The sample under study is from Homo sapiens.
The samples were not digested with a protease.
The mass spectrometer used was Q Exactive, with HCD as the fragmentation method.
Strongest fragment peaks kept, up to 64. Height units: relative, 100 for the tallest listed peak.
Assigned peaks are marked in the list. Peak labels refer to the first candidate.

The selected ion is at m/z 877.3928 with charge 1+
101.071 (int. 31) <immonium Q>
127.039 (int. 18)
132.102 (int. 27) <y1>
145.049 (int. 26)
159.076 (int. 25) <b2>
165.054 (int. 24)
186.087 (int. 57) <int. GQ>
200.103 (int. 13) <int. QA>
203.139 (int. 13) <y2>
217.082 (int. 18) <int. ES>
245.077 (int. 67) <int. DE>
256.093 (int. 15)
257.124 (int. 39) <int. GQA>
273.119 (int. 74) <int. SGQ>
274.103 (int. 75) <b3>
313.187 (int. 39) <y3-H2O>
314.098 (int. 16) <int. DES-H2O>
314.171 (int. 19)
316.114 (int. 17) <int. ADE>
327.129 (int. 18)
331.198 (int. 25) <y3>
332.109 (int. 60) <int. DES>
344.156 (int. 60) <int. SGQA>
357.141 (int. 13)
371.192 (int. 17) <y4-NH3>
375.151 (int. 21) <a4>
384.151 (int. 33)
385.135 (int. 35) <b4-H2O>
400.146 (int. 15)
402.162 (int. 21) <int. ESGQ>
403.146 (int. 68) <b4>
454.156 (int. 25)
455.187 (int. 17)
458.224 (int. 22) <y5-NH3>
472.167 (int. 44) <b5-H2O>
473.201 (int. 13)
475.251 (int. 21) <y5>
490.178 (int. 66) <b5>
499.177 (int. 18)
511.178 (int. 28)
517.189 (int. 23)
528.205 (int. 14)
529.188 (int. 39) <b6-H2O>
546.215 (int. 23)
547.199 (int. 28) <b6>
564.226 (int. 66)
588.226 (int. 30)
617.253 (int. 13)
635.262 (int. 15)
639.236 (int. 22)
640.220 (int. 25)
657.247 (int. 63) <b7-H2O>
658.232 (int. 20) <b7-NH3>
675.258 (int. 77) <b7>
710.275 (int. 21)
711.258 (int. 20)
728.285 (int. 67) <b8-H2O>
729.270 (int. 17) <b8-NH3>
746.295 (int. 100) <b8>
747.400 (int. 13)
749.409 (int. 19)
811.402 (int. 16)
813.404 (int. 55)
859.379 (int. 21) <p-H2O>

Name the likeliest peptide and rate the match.
1. SADESGQAL (0.99)

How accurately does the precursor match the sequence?
The calculated m/z equals 877.3898; accordingly, the error equals +3.5 ppm.